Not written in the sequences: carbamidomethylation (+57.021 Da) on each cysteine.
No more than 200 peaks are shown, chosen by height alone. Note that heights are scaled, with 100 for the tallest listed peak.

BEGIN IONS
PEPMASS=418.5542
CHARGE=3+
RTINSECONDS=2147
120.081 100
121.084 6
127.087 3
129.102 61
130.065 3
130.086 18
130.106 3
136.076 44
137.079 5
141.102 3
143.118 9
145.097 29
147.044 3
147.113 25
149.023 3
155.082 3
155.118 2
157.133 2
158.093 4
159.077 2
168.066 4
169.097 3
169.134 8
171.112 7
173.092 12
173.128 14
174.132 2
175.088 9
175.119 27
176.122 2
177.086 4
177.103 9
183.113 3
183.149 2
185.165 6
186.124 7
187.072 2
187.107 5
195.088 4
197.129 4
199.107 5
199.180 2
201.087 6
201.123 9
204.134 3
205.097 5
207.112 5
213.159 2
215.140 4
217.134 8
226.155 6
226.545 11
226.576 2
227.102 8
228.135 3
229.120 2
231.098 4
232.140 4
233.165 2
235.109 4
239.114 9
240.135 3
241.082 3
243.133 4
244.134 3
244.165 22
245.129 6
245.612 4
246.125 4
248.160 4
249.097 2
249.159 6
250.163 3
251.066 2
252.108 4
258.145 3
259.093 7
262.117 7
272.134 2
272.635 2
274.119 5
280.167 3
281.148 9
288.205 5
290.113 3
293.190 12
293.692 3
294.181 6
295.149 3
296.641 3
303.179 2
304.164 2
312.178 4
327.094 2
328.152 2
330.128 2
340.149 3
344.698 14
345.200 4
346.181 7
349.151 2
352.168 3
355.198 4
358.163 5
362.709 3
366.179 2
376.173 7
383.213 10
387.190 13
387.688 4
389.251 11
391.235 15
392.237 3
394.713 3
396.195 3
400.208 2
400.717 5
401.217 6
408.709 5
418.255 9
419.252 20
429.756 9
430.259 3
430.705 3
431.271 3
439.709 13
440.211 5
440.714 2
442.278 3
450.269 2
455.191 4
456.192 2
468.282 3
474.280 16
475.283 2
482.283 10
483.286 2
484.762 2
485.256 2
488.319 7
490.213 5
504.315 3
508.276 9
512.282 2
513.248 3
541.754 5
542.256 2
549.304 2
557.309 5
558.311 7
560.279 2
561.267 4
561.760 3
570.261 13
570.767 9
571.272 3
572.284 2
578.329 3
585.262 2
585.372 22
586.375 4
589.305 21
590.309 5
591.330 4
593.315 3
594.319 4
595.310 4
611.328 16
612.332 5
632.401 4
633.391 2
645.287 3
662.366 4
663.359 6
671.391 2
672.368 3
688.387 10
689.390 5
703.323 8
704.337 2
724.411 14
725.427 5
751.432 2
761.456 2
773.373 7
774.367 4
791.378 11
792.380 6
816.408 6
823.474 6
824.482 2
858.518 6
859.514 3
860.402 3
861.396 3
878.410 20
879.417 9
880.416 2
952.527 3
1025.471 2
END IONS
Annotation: 175.119 -> y1 | 312.178 -> y2 | 383.213 -> y3 | 482.283 -> y4 | 611.328 -> y5 | 724.411 -> y6 | 362.709 -> y6(2+) | 823.474 -> y7 | 952.527 -> y8 | 173.092 -> b2 | 158.093 -> y1-17 | 295.149 -> y2-17 | 593.315 -> y5-18 | 155.082 -> b2-18 | 145.097 -> a2 | 176.122 -> y1 iso1 | 483.286 -> y4 iso1 | 612.332 -> y5 iso1 | 824.482 -> y7 iso1
Candidate sequences:
1. TAEEVLEVAHR: 90%
Formula: C53H88N16O19
Cleavages seen: 9 of 10
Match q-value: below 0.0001
Protein's organism: Fervidobacterium pennivorans
Peptide ends: one end was not made by the enzyme
Residues whose order the peaks leave open: T1-A2

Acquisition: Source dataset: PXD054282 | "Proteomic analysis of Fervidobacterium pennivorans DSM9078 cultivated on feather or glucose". Source organism: Fervidobacterium pennivorans DSM 9078. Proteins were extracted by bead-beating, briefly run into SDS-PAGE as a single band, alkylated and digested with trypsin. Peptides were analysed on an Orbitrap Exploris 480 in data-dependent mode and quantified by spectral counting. Sample conditions: strain: DSM 9078; genome: CP003260. Digestion was done with trypsin. Measurements were performed with Orbitrap Exploris 480 as the instrument.